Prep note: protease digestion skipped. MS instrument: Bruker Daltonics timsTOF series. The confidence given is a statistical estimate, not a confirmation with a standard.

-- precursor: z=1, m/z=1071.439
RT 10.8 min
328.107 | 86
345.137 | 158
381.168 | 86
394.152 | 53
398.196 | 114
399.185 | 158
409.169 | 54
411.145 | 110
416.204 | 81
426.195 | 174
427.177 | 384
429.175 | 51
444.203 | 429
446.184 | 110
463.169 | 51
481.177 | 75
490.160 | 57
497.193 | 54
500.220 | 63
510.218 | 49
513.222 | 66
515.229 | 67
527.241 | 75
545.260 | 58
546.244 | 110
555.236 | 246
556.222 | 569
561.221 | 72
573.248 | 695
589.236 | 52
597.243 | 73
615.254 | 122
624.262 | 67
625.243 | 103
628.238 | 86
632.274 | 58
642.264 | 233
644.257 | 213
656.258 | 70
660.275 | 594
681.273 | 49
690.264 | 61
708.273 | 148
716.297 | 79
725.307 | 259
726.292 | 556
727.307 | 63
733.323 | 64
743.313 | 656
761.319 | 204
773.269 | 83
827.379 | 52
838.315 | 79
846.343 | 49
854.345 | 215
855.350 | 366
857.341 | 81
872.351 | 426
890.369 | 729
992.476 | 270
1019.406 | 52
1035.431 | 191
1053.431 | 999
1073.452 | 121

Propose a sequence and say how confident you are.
{"QSEVESTEY": "99%"}

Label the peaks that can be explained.
1053.43: precursor-18 | 890.37: b8 | 573.25: b5 | 743.31: b7-18 | 660.28: b6 | 556.22: b5-17 | 444.20: b4 | 872.35: b8-18 | 427.18: b4-17 | 555.24: b5-18 | 642.26: b6-18 | 761.32: b7 | 426.20: b4-18 | 345.14: b3 | 628.24: y5 | 416.20: a4 | 733.32: a7 | 727.31: y6 | 632.27: a6 | 394.15: y3-18

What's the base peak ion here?
Peak m/z 1053.431 -> precursor-18: the whole peptide after loss of water.

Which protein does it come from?
Caprin-1 (CAPRIN1, Q14444), residues 286 to 294.

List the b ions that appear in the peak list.
b3, b4, b5, b6, b7 and b8.

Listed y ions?
y5 and y6.